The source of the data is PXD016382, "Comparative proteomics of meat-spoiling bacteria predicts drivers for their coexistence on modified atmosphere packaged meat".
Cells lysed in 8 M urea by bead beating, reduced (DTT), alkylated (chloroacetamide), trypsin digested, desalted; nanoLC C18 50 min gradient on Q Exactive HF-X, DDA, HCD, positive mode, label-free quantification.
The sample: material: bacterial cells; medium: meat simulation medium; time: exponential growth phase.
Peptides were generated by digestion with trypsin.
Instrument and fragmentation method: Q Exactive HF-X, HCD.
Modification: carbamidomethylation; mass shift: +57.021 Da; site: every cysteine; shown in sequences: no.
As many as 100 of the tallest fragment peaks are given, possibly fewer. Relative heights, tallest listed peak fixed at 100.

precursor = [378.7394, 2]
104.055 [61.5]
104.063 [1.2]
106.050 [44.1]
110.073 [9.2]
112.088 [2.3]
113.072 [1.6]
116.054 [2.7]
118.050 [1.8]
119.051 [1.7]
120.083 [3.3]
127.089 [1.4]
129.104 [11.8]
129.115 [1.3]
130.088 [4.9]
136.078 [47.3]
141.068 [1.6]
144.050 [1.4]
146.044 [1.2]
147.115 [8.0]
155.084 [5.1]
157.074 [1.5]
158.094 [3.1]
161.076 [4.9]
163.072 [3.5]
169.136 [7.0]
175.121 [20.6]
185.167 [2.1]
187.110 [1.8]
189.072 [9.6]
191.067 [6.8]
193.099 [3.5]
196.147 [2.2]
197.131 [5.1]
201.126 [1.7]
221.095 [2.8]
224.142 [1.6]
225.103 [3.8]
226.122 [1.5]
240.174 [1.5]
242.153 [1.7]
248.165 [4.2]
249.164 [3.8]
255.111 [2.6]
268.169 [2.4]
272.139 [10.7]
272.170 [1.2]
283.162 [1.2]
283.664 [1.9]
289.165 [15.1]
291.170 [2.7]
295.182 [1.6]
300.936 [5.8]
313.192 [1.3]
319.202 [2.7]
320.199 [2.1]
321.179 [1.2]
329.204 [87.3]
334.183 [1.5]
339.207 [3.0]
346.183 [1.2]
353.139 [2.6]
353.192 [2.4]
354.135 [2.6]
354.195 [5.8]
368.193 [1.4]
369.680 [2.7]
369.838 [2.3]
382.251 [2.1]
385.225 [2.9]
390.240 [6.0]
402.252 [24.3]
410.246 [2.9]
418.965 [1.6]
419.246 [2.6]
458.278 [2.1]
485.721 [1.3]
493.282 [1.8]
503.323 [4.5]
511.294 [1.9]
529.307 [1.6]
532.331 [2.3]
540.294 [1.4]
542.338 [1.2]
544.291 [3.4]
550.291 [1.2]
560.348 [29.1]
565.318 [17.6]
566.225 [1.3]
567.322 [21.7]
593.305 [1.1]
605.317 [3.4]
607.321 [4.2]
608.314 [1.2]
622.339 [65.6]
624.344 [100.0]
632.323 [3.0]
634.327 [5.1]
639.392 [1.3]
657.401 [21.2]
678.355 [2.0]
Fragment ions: y1-H2O 129.104 | y1-NH3 130.088 | y1 147.115 | a2 169.136 | y4-NH3^2+ 187.110 | b2 197.131 | internal GIA 242.153 | y2 248.165 | internal PGI 268.169 | internal GIAA 313.192 | y3 319.202 | y7-H2O^2+ 320.199 | y7^2+ 329.204 | internal PGIA 339.207 | y4 390.240 | internal PGIAA 410.246 | y5 503.323 | internal PGIAAT 511.294 | y6-H2O 542.338 | y6 560.348 | y7-H2O 639.392 | y7 657.401
Putative IDs:
1. VPGIAATK, 99%
Elemental formula: C34H61N9O10
Mass error: +13.3 ppm
Explained intensity: 26%
Cleavages seen: 7 of 7